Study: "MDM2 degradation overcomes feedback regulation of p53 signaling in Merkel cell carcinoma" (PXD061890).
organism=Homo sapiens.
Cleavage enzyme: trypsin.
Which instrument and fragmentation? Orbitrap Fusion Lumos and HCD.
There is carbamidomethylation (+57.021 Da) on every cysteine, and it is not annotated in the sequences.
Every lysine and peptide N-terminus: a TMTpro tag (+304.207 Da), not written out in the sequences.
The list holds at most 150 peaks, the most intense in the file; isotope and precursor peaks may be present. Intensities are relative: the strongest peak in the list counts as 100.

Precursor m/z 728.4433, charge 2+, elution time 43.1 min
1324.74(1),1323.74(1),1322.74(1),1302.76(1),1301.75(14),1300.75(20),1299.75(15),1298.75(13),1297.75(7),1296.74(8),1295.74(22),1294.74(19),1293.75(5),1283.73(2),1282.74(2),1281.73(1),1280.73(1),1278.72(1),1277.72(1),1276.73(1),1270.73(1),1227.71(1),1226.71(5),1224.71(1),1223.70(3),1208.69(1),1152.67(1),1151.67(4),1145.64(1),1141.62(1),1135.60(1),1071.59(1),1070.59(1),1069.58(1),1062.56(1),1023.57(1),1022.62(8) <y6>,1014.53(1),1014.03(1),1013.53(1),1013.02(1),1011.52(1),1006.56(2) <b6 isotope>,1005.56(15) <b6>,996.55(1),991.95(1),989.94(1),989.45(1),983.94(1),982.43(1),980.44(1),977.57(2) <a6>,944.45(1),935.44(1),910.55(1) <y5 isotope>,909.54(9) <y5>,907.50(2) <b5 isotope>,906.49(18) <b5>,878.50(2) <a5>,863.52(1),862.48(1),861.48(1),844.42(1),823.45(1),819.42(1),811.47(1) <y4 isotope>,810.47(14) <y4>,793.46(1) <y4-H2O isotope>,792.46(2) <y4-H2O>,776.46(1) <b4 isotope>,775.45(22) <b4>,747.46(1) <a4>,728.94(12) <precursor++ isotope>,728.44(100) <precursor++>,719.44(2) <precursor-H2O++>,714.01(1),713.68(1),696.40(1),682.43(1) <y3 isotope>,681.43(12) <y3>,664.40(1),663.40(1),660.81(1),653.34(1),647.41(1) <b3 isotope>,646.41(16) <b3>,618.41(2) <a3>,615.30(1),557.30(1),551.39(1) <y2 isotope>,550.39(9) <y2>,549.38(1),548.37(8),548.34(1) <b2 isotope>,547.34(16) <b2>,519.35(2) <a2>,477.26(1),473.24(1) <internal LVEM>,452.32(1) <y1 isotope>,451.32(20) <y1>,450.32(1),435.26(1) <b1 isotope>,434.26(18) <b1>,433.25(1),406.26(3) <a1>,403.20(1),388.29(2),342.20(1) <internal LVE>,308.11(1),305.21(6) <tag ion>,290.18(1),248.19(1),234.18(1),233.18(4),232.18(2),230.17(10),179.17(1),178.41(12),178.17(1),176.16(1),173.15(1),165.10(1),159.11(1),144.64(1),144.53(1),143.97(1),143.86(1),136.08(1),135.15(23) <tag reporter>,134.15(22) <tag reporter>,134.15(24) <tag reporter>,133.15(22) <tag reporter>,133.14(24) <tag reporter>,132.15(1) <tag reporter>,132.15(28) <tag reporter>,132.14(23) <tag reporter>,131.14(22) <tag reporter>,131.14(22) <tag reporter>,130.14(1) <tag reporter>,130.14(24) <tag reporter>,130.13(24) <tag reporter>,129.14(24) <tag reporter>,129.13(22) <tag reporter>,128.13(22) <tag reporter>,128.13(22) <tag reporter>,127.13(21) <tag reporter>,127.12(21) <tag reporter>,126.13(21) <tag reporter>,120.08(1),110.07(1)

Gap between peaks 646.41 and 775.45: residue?
Spacing 129.04 -> glutamate (E), residue mass 129.04.

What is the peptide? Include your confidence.
ELVEMVK
Match confidence: confident

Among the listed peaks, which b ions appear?
b1, b2, b3, b4, b5 and b6.